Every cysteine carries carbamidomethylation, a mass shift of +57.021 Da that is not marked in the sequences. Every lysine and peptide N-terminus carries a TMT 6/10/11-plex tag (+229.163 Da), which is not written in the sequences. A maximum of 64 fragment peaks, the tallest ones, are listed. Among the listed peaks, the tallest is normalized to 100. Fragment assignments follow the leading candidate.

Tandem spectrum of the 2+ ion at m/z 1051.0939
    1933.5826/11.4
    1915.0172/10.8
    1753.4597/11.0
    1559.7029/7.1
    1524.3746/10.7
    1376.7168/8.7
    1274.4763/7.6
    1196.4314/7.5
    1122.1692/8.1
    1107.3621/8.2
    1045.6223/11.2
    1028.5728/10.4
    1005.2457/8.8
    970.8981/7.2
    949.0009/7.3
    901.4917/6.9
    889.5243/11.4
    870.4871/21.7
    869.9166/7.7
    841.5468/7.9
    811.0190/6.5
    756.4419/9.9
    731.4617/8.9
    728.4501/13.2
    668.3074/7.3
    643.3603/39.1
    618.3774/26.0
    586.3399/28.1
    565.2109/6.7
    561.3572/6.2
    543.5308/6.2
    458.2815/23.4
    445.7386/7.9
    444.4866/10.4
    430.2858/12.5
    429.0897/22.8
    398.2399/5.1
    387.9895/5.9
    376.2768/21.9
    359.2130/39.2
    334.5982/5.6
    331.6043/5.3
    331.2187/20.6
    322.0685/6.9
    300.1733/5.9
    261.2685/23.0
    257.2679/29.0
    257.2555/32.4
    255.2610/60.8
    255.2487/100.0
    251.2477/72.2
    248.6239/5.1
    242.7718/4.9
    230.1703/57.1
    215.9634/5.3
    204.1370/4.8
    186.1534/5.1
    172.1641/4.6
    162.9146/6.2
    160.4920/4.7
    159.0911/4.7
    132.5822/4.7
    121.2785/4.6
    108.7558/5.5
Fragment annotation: 159.0911 [immonium W]; 230.1703 [cleaved tag]; 331.2187 [a1]; 359.2130 [b1]; 376.2768 [y1]; 398.2399 [int. VQGL]; 430.2858 [a2]; 458.2815 [b2]; 561.3572 [y3]; 586.3399 [b3]; 618.3774 [y4]; 643.3603 [b4]; 728.4501 [a5]; 731.4617 [y5]; 756.4419 [b5]; 870.4871 [b6]; 889.5243 [y7]; 1045.6223 [y9]
Leading candidate: EVQGLNWGVSAIGNAK
Reliability: 99%
Not ruled out: -
Calculated monoisotopic mass: 2100.1733 Da
Precursor error: -0.0 ppm
Share of listed intensity explained: 37%
Backbone bonds with an ion: 12 of 15
Protein match: Sulfite oxidase (A0A3Q2DM92)
Location: 236-251
Neutral mass: 2100.173 Da

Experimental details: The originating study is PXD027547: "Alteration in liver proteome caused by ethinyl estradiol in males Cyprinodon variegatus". The biological source of the sample is Cyprinodon variegatus. Sample conditions: run type: fraction series; material: liver; sex: male; TMT mix: 5 ethinyl estradiol 100 ng/L pools and 5 solvent control (DMSO) pools; time: 7 days exposure. Digestion enzyme: trypsin. What were the spectra measured on? LTQ Orbitrap Elite.